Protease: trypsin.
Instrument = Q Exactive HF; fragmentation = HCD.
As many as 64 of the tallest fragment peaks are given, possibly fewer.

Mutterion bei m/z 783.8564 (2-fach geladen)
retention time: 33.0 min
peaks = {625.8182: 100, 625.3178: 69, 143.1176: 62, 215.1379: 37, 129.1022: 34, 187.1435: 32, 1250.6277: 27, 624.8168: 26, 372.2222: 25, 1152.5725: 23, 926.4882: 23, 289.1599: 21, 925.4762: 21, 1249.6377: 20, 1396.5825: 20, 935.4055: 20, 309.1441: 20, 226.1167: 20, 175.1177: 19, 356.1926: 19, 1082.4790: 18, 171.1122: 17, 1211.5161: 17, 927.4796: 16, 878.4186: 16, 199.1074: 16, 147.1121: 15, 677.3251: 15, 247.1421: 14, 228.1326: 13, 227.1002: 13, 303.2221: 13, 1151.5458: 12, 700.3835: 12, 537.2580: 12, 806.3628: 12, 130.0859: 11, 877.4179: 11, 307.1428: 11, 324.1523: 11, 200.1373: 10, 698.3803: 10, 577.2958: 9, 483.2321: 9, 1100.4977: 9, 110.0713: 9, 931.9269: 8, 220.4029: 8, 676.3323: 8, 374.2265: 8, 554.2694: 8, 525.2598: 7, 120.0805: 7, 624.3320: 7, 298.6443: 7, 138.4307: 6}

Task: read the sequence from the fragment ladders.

The neutral mass of the precursor (m/z 783.8564, 2+) is 1565.698 Da.

Starting from water plus a proton (19.018), the y series reads from the C-terminus:
y1 175.1177: +156.0999 = R
y2 289.1599: +114.0422 = N
y ion 677.3251: +388.1652 = an open gap
y ion 806.3628: +129.0377 = E
y ion 935.4055: +129.0427 = E
y ion 1082.4790: +147.0735 = F
y ion 1211.5161: +129.0371 = E
y ion 1396.5825: +185.0664 = a gap that may be A + N, or G + Q (this step gives no order)
Step from the last y ion to MH+: 170.12 = L/I with the terminal +57.02

The b series is read from the N-terminus and starts from a proton (1.007):
b1 171.1122: +170.1049 = L/I with the terminal +57.02
b2 228.1326: +57.0204 = G
b3 356.1926: +128.0600 = Q

From these steps alone: [Carbamidomethyl]-LGQEFEE[388.1652 Da]NR. Leu and Ile weigh the same, so both are written L.

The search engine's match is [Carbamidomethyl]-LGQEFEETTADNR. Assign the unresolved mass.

Gap 388.1652 -> TTAD (388.159)
Total: 1565.696 Da calculated, 1565.698 Da from the precursor.

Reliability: fairly confident
Peak identities:
175.1177	y1
289.1599	y2
677.3251	y6
806.3628	y7
935.4055	y8
1082.4790	y9
1211.5161	y10
1396.5825	y12
171.1122	b1
228.1326	b2
356.1926	b3
143.1176	a1
200.1373	a2
120.0805	Imm-F